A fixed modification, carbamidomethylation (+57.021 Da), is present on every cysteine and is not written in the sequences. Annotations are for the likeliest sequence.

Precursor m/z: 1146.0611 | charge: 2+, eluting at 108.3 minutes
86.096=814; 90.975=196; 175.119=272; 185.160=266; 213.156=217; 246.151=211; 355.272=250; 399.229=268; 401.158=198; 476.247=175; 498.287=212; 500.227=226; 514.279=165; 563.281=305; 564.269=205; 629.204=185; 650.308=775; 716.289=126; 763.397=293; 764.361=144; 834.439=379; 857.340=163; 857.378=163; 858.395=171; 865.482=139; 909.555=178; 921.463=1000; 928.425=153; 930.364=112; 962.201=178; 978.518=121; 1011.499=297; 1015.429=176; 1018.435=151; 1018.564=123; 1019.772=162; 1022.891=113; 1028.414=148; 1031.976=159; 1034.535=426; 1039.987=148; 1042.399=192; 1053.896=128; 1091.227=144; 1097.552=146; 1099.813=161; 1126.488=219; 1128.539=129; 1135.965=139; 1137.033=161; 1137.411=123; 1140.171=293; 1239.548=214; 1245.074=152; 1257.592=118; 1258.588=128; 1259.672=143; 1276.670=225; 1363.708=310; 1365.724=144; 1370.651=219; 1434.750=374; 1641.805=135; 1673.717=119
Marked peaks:
175.119,y(1)
476.247,y(4)
563.281,y(5)
650.308,y(6)
763.397,y(7)
834.439,y(8)
921.463,y(9)
1034.535,y(10)
1276.670,y(12)
1363.708,y(13)
1434.750,y(14)
1011.499,y(19)++
1039.987,y(20)++
213.156,b(2)
498.287,b(5)
857.378,b(8)
928.425,b(9)
1257.592,b(12)
1370.651,b(13)
1641.805,b(16)
1259.672,y(12)-NH3
1126.488,b(11)-H2O
86.096,imm. L/I
1258.588,b(12) isotope
Best hit: VIGLDDDEASELLSALSSETAR
Confidence: very strong, 99%
Error: -4.3 ppm | Cleavages seen: 14 of 21 | Protein: ArsR family regulatory protein (arsR, I3R510) | Location: 21-42 | Measured neutral mass: 2290.108 Da

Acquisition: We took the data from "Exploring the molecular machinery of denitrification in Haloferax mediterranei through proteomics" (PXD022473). Sample: Haloferax mediterranei ATCC 33500. Sample conditions: strain: R-4 (ATCC 33500); material: membrane fraction (detergent micelles); genotype: wild type; treatment: anaerobic with 50 mM nitrate (denitrifying); time: 6 days anaerobic incubation; medium: 20% salt water with 0.5% yeast extract; extract: Triton X-100 solubilised membrane proteins; method: reversed-phase peptide LC, positive ESI QTOF, Auto MS/MS. Digested with trypsin. Tandem mass spectra were obtained by CID.